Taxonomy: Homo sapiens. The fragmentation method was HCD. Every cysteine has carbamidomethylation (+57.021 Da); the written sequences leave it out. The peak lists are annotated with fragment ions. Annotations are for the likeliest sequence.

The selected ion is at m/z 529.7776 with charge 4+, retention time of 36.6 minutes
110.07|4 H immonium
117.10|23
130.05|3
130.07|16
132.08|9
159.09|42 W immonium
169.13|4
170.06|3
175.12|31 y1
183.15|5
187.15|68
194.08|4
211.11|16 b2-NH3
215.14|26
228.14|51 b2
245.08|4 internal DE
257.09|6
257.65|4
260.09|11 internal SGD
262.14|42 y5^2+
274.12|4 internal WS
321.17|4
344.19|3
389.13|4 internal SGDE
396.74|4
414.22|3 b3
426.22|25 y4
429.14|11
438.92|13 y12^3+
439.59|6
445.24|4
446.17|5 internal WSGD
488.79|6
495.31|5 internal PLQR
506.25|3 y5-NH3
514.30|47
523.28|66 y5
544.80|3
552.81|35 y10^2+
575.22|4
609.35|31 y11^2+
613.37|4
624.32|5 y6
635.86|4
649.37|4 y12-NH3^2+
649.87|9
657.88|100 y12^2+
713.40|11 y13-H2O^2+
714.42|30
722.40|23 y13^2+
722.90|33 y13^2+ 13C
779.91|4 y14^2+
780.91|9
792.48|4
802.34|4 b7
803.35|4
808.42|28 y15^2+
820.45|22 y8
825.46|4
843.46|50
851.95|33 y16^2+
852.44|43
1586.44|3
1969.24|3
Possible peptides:
* VQWSGDEPLQRPVTPGGHR - 99%
PTMs: none; Chemical formula: C92H142N30O28; Theoretical neutral mass: 2115.0610 Da; Precursor error: +9.6 ppm; Explained intensity: 60%; Bond coverage: 13 of 18; Protein: LisH domain-containing protein ARMC9 (ARMC9, Q7Z3E5); Location: 642-660; Organism: Homo sapiens; Order not shown by the fragments: V1-Q2, Q10-R11, P12-V13, G16-H18